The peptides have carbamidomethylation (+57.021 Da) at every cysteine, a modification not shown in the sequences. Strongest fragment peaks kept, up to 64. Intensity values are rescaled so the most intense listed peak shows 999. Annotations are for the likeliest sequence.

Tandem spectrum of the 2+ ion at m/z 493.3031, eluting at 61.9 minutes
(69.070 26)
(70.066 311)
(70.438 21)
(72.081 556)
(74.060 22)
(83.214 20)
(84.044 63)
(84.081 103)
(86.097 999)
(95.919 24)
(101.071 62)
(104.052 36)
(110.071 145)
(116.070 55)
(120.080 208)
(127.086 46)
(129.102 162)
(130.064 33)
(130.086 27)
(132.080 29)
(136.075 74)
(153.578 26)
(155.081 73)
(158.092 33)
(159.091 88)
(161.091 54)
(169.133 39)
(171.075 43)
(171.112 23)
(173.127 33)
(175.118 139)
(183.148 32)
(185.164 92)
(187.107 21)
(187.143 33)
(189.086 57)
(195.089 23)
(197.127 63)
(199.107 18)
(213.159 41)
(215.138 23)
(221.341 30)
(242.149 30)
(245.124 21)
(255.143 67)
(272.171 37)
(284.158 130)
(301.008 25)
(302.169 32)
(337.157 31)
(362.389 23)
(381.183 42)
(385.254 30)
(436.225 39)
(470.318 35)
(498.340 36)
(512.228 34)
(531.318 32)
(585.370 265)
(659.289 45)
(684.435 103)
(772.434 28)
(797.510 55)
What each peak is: y1 +R = 175.118; y2 +P = 272.171; y3 +L = 385.254; y4 +L = 498.340; y5 +S = 585.370; y6 +V = 684.435; y7 +L = 797.510; b2 +ST = 189.086; b3 +L = 302.169; y1-17 = 158.092; y2-17 = 255.143; b2-18 = 171.075; b3-18 = 284.158; a2 = 161.091; internal LV-28 = 185.164; internal VS = 187.107; internal TL-28 = 187.143; internal TL-18 = 197.127; internal LV = 213.159; internal TL = 215.138; Imm-P = 70.066; Imm-V = 72.081; Imm-T = 74.060; Imm-L/I = 86.097
Top hit: STLVSLLPR
Match confidence: 99%
Also possible: none
Mods: none | Mass error: -5.2 ppm | Cleavages seen: 7 of 8 | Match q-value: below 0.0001 | From protein: Lipid A export ATP-binding/permease protein MsbA (msbA, A0A0K2GGG4) | Location: 379-387 | Observed mass: 984.592 Da
Likely also present: HSGVMFVADVAVSR, 3+, precursor 492.25. Ions: b4 = 381.183; b5 = 512.228; y5 = 531.318; b6 = 659.289

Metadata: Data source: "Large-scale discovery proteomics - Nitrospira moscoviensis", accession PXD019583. The sample material stems from Nitrospira moscoviensis. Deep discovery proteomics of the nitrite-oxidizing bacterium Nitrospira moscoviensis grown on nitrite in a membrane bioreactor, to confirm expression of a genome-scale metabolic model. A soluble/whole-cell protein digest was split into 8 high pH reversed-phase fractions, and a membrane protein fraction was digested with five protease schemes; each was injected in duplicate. The sample: run type: fraction series; strain: M-1; genome: NZ_CP011801.1; material: cells; medium: NOB mineral salts medium with nitrite; setting: membrane bioreactor, steady state; extract: soluble protein fraction, high pH reversed-phase fractionated; fraction: high pH fraction 6. Proteins were digested with trypsin. Source instrument: Q Exactive.